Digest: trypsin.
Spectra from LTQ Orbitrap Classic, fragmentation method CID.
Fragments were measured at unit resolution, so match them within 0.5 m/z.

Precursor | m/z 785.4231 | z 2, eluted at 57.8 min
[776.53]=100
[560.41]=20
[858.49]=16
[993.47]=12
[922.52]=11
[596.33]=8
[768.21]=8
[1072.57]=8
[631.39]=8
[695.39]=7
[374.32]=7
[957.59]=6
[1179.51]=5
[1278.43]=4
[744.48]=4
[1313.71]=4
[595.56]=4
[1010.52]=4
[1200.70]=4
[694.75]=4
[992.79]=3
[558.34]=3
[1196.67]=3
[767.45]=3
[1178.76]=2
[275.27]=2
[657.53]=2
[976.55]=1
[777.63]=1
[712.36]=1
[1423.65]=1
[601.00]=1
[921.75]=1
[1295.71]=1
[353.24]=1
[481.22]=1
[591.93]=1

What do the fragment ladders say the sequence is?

The precursor, m/z 785.4231 with charge state 2+, has neutral mass 1568.832 Da.

y ions: C-terminus first, starting mass water plus a proton (19.018):
y2 275.27: +256.25 = tentatively K/Q + K/Q
y3 374.32: +99.05 = V
y4 560.41: +186.09 = W
y5 631.39: +70.98 = A
y6 744.48: +113.09 = L/I
y7 858.49: +114.01 = N
y8 957.59: +99.10 = V
y9 1072.57: +114.98 = D
y10 1200.70: +128.13 = K/Q
y11 1313.71: +113.01 = L/I
From: last y ion; to: whole peptide (MH+); difference: 256.13 = tentatively K/Q + K/Q

b series, read from the N-terminus, beginning at a proton (1.007):
b 712.36: +711.35 = residues not identified by this step
b 1010.52: +298.16 = residues not identified by this step
b 1196.67: +186.15 = W
Delta (MH+ - H2O - last b): 355.16 = residues not identified by this step

These singly charged ions give only part of the sequence: [256.13]L(K/Q)DVNLAWV[256.25]. Mass does not tell L from I, so L stands for either.

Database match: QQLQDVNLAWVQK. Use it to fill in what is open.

256.13: QQ, 256.117 by calculation
256.25: QK, 256.154 by calculation
Its calculated mass is 1568.831 Da, and the precursor gives 1568.832.

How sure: 99%
Annotation:
275.27 → y2 +QK
374.32 → y3 +V
560.41 → y4 +W
631.39 → y5 +A
744.48 → y6 +L
858.49 → y7 +N
957.59 → y8 +V
1072.57 → y9 +D
1200.70 → y10 +Q
1313.71 → y11 +L
712.36 → b6
1010.52 → b9 +NLA
1196.67 → b10 +W
353.24 → b3-17
596.33 → b5-17
695.39 → b6-17
922.52 → b8-17
993.47 → b9-17
1179.51 → b10-17
776.53 → parent-18(2+)